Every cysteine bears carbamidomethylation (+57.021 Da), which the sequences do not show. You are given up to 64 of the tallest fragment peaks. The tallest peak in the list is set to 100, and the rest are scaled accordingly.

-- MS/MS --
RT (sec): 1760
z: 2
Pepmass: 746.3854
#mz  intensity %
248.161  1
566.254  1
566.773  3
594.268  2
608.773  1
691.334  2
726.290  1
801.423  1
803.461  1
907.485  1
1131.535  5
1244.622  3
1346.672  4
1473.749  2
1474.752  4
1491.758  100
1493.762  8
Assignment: FCNLRPEVDITK (0.80)
Neutral mass: 1490.756 Da
Peak assignments:
248.161 → y_2
691.334 → b_5
801.423 → y_7
1131.535 → b_9
1244.622 → b_10
1491.758 → precursor

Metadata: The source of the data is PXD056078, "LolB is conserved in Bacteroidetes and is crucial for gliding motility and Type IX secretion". Organism of origin: Flavobacterium johnsoniae. Enzyme: trypsin. Instrument: timsTOF Pro.